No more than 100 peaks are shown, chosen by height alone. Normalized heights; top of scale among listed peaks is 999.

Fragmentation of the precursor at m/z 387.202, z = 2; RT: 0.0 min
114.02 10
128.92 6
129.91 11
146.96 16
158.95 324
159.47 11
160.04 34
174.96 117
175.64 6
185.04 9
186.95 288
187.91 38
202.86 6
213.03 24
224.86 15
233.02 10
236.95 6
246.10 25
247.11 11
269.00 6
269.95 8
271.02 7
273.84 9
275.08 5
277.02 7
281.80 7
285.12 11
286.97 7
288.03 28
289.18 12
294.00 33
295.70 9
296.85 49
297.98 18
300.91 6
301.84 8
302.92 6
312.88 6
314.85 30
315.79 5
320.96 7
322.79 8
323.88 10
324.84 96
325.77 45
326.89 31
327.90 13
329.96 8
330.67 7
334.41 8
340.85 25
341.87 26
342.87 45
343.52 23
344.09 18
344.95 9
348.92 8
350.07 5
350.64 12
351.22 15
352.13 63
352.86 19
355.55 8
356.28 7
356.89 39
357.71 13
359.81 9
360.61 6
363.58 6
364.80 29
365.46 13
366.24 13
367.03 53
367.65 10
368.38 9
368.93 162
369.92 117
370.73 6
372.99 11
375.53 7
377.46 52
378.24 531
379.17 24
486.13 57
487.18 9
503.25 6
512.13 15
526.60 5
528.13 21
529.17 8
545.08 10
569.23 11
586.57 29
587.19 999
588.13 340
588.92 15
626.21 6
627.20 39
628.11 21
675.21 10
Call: SVTCHVK
Estimated confidence: probable, 95%
Other candidates: none in contention
Mods: none | Chemical formula: C32H56N10O10S | Calculated monoisotopic mass: 772.3902 Da | Explained intensity: 60% | Bonds covered: 4 of 6 | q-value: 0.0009 | Neutral mass: 772.389 Da | Order taken from the database: S1-V2, C4-H5
Annotated peaks: 587.19: y5 | 378.24: precursor-H2O²⁺ | 588.13: y5 13C | 158.95: a2 | 186.95: b2 | 486.13: y4 | 627.20: b6 | 288.03: b3 | 246.10: y2 | 628.11: b6 13C | 528.13: b5 | 487.18: y4 13C | 529.17: b5 13C

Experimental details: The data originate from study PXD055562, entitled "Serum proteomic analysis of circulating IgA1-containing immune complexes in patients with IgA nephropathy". The biological material was derived from Homo sapiens. The study asks which serum proteins travel with IgA1 in circulating immune complexes in IgA nephropathy. Serum IgA1 from patients and healthy controls was purified and separated by size exclusion chromatography into three molecular forms: immune complexes, polymeric IgA1 and monomeric IgA1. Each form was proteolytically digested and its proteome profiled by LC-MS. Proteins were subjected to digestion with trypsin. MS instrument: LTQ Orbitrap Velos. Fragments were measured at unit resolution, so match them within 0.5 m/z.